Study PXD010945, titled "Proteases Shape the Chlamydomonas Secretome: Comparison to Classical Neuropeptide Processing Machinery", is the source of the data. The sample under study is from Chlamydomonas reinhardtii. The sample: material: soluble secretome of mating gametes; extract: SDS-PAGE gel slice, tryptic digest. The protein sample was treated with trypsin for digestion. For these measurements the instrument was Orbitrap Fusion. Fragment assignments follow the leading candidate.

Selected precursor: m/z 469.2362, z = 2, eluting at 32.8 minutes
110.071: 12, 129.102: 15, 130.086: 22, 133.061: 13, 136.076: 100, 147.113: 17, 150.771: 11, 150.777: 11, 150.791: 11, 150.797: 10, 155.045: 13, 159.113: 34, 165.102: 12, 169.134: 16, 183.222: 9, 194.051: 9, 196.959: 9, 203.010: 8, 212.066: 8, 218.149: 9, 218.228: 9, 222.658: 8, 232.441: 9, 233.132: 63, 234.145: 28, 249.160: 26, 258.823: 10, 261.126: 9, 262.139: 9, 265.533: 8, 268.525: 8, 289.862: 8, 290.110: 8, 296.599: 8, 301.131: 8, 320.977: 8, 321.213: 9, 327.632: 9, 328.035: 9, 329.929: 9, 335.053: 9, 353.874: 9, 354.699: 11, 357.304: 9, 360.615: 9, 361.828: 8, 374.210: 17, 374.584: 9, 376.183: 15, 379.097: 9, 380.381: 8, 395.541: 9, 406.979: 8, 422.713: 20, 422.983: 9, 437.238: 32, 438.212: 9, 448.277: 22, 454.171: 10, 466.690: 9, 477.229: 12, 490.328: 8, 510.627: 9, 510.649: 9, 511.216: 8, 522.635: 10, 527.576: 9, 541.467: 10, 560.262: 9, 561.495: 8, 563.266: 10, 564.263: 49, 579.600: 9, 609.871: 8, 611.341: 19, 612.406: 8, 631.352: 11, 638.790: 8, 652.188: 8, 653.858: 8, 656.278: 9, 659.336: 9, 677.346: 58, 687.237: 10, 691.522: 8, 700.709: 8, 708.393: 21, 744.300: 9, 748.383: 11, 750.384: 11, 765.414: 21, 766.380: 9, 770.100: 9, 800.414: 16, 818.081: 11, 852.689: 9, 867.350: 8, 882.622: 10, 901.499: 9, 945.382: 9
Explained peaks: 147.11 -> y1 | 262.14 -> y2 | 376.18 -> y3 | 477.23 -> y4 | 564.26 -> y5 | 677.35 -> y6 | 261.13 -> b2 | 374.21 -> b3 | 129.10 -> y1-H2O | 130.09 -> y1-NH3 | 659.34 -> y6-H2O | 233.13 -> a2 | 437.24 -> p-CH4SO^2
Ranked matches: {"M[+15.9949]LLSTNDK": "confident"}
Molecular formula: C38H68N10O15S; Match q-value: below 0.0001; From protein: Serine/threonine-protein phosphatase 2A 55 kDa regulatory subunit B (CHLRE_01g055420v5, A8JCR1); Protein positions: 121-128; Taxon: Chlamydomonas reinhardtii; Precursor neutral mass: 936.458 Da; Order not shown by the fragments: M1-L2
Another precursor seems to contribute: GNGPYTISK (2+, m/z 468.74): 234.15 -> y2 | 448.28 -> y4 | 611.34 -> y5 | 708.39 -> y6 | 765.41 -> y7